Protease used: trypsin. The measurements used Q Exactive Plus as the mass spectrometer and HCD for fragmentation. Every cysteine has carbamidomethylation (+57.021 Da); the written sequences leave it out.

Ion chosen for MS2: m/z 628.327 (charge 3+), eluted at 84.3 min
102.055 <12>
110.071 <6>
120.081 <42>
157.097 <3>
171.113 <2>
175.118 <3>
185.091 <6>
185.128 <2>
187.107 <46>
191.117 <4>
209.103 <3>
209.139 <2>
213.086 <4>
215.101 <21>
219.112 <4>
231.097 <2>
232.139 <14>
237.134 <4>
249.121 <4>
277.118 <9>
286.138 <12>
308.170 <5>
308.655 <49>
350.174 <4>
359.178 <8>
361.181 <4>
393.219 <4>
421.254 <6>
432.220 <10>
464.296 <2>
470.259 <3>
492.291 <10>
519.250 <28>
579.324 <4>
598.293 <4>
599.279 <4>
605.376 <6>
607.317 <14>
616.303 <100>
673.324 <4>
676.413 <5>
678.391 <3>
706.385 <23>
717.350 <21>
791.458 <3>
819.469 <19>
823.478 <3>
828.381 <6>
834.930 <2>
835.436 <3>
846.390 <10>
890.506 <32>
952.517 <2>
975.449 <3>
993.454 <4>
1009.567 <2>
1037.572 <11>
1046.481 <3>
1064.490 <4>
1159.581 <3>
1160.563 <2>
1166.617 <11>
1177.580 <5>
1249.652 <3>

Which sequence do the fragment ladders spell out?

For the precursor at m/z 628.327 in charge state 3+, the neutral mass is 1881.959 Da.

y ions: C-terminus first, starting mass water plus a proton (19.018):
y1 175.118: +156.100 = R
y2 232.139: +57.021 = G
y3 361.181: +129.042 = E
y4 432.220: +71.039 = A
y5 519.250: +87.030 = S
y6 616.303: +97.053 = P
y7 717.350: +101.047 = T
y8 846.390: +129.040 = E
y9 993.454: +147.064 = F
y10 1064.490: +71.036 = A
y11 1177.580: +113.090 = L/I
Subtract the last y ion from the whole peptide (MH+): 705.39 = a gap, left open

The b series is read from the N-terminus and starts from a proton (1.007):
b2 215.101: +214.094 = a gap (could be D + V, in either order)
b3 286.138: +71.037 = A
b5 470.259: +184.121 = a gap (could be A + L/I, in either order)
b6 607.317: +137.058 = H
b7 706.385: +99.068 = V
b8 819.469: +113.084 = L/I
b9 890.506: +71.037 = A
b10 1037.572: +147.066 = F
b11 1166.617: +129.045 = E

Reading, N- to C-terminus: {214.094}A{184.121}HVLAFETPSAEGR (unresolved stretches are given as masses). I and L are not distinguished.

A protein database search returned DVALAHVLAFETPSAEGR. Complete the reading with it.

DV weighs 214.095, for the gap of 214.094.
LA weighs 184.121, for the gap of 184.121.
Whole peptide: calculated 1881.958 Da, measured 1881.959.

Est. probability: 0.99
Interpreted peaks: 102.06 -> immonium E, 110.07 -> immonium H, 120.08 -> immonium F, 157.10 -> PS-CO internal, 171.11 -> VA internal, 175.12 -> y_1, 185.09 -> PS internal, 185.13 -> AL internal, 187.11 -> a_2, 191.12 -> AF-CO internal, 209.10 -> AH internal, 209.14 -> HV-CO internal, 213.09 -> ET-H2O internal, 215.10 -> b_2, 219.11 -> AF internal, 231.10 -> ET internal, 232.14 -> y_2, 237.13 -> HV internal, 249.12 -> FE-CO internal, 277.12 -> FE internal, 286.14 -> b_3, 308.17 -> AHV internal, 308.66 -> y_6^2+, 350.17 -> y_7-H2O^2+, 359.18 -> y_7^2+, 361.18 -> y_3, 421.25 -> LAHV internal, 432.22 -> y_4, 470.26 -> b_5, 519.25 -> y_5, 579.32 -> a_6, 598.29 -> y_6-H2O, 599.28 -> y_6-NH3, 607.32 -> b_6, 616.30 -> y_6, 678.39 -> a_7, 706.39 -> b_7, 717.35 -> y_7, 819.47 -> b_8, 828.38 -> y_8-H2O, 834.93 -> y_16^2+, 835.44 -> y_16^2+ isotope, 846.39 -> y_8, 890.51 -> b_9, 975.45 -> y_9-H2O, 993.45 -> y_9, 1037.57 -> b_10, 1046.48 -> y_10-H2O, 1064.49 -> y_10, 1160.56 -> y_11-NH3, 1166.62 -> b_11, 1177.58 -> y_11, 1249.65 -> b_12-H2O